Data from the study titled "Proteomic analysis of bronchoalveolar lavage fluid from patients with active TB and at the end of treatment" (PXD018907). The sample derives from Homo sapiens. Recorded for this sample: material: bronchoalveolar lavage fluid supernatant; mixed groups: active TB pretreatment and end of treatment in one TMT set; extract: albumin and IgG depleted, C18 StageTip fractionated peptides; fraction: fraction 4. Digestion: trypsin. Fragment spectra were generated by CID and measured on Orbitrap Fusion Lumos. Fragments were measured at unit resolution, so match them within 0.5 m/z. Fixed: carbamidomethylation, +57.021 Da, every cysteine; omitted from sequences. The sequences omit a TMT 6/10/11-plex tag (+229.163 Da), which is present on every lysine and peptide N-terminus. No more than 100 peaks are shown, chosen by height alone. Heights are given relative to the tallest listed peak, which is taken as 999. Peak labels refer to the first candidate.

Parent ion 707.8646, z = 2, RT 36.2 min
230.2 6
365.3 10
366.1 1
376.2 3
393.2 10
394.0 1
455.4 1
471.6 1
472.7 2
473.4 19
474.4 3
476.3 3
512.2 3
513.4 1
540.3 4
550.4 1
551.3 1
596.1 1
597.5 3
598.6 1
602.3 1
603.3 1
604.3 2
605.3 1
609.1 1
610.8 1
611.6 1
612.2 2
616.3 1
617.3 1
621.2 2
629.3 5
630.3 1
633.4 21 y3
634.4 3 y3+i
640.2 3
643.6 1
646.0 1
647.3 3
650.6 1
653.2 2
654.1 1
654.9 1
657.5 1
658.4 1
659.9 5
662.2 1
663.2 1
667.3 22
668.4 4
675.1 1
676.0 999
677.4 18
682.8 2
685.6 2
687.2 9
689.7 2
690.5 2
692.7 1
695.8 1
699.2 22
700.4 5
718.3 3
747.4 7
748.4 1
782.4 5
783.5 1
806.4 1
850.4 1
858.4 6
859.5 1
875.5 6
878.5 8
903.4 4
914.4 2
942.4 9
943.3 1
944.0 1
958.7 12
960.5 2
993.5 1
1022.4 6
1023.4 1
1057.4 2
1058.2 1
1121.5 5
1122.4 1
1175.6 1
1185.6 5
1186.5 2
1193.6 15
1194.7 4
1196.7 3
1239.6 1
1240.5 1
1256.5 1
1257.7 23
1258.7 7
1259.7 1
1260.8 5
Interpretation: YM[Oxidation]QNCPK [0.90]
PTMs: oxidation on M2
Chemical formula: C55[13C]8H101N13[15N]2O17S2
Precursor error: -0.3 ppm
Bonds covered: 1 of 6
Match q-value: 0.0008
Taxon: Homo sapiens
Neutral mass: 1413.715 Da